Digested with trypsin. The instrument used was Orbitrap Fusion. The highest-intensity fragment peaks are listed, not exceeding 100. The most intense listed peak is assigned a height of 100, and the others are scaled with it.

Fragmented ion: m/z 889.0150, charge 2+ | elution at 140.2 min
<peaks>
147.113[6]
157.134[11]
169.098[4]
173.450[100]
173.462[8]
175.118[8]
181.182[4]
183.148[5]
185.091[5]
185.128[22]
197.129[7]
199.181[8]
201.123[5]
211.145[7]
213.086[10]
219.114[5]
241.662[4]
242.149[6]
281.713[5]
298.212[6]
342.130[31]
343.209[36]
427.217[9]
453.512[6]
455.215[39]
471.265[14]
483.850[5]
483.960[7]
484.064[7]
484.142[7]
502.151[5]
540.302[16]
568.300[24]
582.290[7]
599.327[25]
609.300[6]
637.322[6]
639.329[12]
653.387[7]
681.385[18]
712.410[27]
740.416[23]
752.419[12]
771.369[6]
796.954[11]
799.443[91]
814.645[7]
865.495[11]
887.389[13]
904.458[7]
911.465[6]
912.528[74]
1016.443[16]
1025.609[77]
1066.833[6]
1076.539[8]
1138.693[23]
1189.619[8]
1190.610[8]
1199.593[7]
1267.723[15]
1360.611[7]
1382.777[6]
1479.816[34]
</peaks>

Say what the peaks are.
157.13 is a2, 169.10 is int(PA), 175.12 is y1, 183.15 is int(LP-CO), 185.09 is int(PD-CO), 185.13 is b2, 201.12 is int(LS), 211.15 is int(LP), 213.09 is int(PD), 242.15 is int(IQ), 298.21 is b3, 342.13 is int(PDE), 343.21 is y3, 455.22 is int(LPDE), 471.27 is y4, 568.30 is int(PDEIL), 582.29 is y5-NH3, 599.33 is y5, 639.33 is b6, 681.39 is int(PDEILL), 712.41 is y6, 740.42 is y13++, 752.42 is b7, 796.95 is y14++, 799.44 is y7, 865.50 is b8, 912.53 is y8, 1025.61 is y9, 1138.69 is y10, 1267.72 is y11, 1382.78 is y12, 1479.82 is y13

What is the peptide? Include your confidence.
LALPDEILLSIQQPAR - firm, 99%

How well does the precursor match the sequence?
Calculated m/z: 889.0145; error: +0.5 ppm.